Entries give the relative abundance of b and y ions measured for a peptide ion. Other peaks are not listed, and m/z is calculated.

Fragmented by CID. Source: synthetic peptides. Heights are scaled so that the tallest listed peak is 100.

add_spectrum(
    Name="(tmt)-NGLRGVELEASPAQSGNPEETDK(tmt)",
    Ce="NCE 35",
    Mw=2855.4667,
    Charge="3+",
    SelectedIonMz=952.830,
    x=[344.213,376.276,474.248,478.280,491.303,514.319,531.269,534.822,559.780,592.350,599.343,603.296,634.862,667.325,670.420,678.378,702.844,721.393,726.904,727.441,751.370,762.423,794.886,826.510,830.405,850.436,869.968,894.926,898.479,955.552,1004.026,1061.531,1065.524,1068.636,1094.034,1118.553,1133.069,1172.085,1183.593,1197.679,1205.585,1241.106,1257.138,1268.716,1333.643,1355.748,1404.680,1501.733,1523.838,1588.765,1651.896,1659.802,1909.993],
    RelativeIntensity=[2.6,84.6,30.8,12.8,12.8,5.1,7.7,10.3,5.1,41.0,20.5,2.6,46.1,10.3,23.1,84.6,5.1,43.6,7.7,5.1,74.4,30.8,10.3,100.0,12.8,17.9,74.4,17.9,23.1,5.1,2.6,23.1,2.6,41.0,2.6,33.3,23.1,5.1,10.3,20.5,30.8,7.7,2.6,17.9,7.7,59.0,7.7,20.5,10.3,2.6,2.6,7.7,7.7],
    label=["b1","y1","y6²⁺","b7²⁺","y2","b3","y7²⁺","b8²⁺","y8²⁺","y3","b9²⁺","y9²⁺","b10²⁺","y10²⁺","b4","b11²⁺","y11²⁺","y4","b12²⁺","b5","y12²⁺","b13²⁺","y13²⁺","b6","y14²⁺","y5","b15²⁺","y15²⁺","b16²⁺","b7","b18²⁺","y7","y18²⁺","b8","y19²⁺","y8","b20²⁺","y20²⁺","b21²⁺","b9","y9","b22²⁺","y22²⁺","b10","y10","b11","y11","y12","b13","y13","b14","y14","b17"]
)

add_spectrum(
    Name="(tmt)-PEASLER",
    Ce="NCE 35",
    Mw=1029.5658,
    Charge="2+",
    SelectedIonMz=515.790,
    x=[175.119,288.161,304.162,352.682,417.246,456.266,504.278,527.303,575.315,614.335,704.357,727.419,856.461],
    RelativeIntensity=[34.0,6.0,5.0,1.0,2.0,39.0,13.0,10.0,40.0,26.0,5.0,37.0,100.0],
    label=["y1","y5²⁺","y2","y6²⁺","y3","b2","y4","b3","y5","b4","y6","b5","b6"]
)

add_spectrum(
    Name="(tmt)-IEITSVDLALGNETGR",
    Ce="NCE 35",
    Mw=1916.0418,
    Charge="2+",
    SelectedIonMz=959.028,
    x=[333.188,343.254,462.231,472.297,572.801,576.274,585.381,616.318,633.295,686.429,746.379,773.461,787.905,817.416,872.529,930.500,987.556,1045.527,1100.640,1144.596,1171.677,1231.628,1284.761,1332.675,1341.783,1445.759,1455.826,1574.802,1584.868,1742.937],
    RelativeIntensity=[6.0,19.4,1.5,47.8,1.5,3.0,25.4,4.5,17.9,19.4,14.9,16.4,1.5,16.4,22.4,100.0,80.6,31.3,20.9,10.4,20.9,22.4,11.9,40.3,3.0,22.4,3.0,31.3,6.0,9.0],
    label=["y3","b1","y4","b2","y11²⁺","y5","b3","y12²⁺","y6","b4","y7","b5","y15²⁺","y8","b6","y9","b7","y10","b8","y11","b9","y12","b10","y13","b11","y14","b12","y15","b13","b15"]
)

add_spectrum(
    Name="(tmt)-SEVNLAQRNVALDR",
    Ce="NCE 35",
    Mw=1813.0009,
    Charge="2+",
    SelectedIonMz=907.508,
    x=[317.202,446.245,474.267,545.313,564.322,573.336,621.344,659.356,670.878,684.889,687.378,706.396,749.410,762.938,772.440,820.452,843.480,971.538,1127.637,1241.680,1340.748,1411.786,1524.870,1639.896],
    RelativeIntensity=[1.0,6.0,2.0,3.0,1.0,2.0,2.0,7.0,5.0,13.0,4.0,6.0,2.0,7.0,7.0,100.0,15.0,3.0,2.0,1.0,1.0,1.0,1.0,31.0],
    label=["b1","b2","y4","b3","b8²⁺","y5","b9²⁺","b4","b10²⁺","y12²⁺","y6","b11²⁺","y13²⁺","b12²⁺","b5","b13²⁺","y7","y8","b8","b9","b10","b11","b12","b13"]
)

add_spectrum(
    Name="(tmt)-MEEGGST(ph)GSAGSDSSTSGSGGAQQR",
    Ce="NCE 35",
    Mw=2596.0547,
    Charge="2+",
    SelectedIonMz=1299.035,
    x=[490.253,559.295,616.316,619.296,676.317,703.348,733.339,760.370,820.371,847.402,889.353,932.869,948.449,961.380,1001.385,1035.481,1054.412,1118.933,1122.513,1145.438,1216.475,1237.540,1273.497,1324.572,1360.529,1381.594,1452.631,1475.556,1539.663,1596.684,1750.668,1921.752,1978.773],
    RelativeIntensity=[8.0,2.0,4.0,28.0,5.0,3.0,15.0,13.0,7.0,21.0,3.0,2.0,10.0,3.0,1.0,10.0,3.0,12.0,100.0,7.0,17.0,14.0,3.0,7.0,7.0,21.0,12.0,37.0,8.0,90.0,2.0,1.0,8.0],
    label=["b2","y5","y6","b3","b4","y7","b5","y8","b6","y9","y19²⁺","y20²⁺","y10","y21²⁺","b7","y11","y23²⁺","y24²⁺","y12","b9","b10","y13","b11","y14","b12","y15","y16","b13","y17","y18","b16","y21","y22"]
)

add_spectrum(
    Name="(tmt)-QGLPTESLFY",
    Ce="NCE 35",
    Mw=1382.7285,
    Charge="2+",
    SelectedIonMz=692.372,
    x=[329.150,528.334,529.266,658.308,855.477,856.409,942.509,1055.593],
    RelativeIntensity=[25.0,100.0,19.4,1.4,6.9,16.7,5.6,50.0],
    label=["y2","b3","y4","y5","b6","y7","b7","b8"]
)

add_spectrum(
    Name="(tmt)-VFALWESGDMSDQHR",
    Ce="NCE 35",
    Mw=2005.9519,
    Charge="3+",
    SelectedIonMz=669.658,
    x=[312.178,329.239,387.172,440.236,444.685,473.196,476.307,516.712,547.344,555.263,581.233,642.295,674.273,730.815,766.333,773.336,839.868,846.508,888.363,916.927,945.384,975.550,1032.416,1062.582,1119.604,1161.459,1234.631,1365.671],
    RelativeIntensity=[10.9,4.7,23.4,17.2,12.5,17.2,9.4,29.7,42.2,50.0,18.8,100.0,6.2,10.9,12.5,54.7,23.4,46.9,23.4,26.6,29.7,26.6,35.9,4.7,1.6,9.4,9.4,1.6],
    label=["y2","b1","y6²⁺","y3","y7²⁺","y8²⁺","b2","y9²⁺","b3","y4","y10²⁺","y5","y11²⁺","y12²⁺","y13²⁺","y6","y14²⁺","b5","y7","b14²⁺","y8","b6","y9","b7","b8","y10","b9","b10"]
)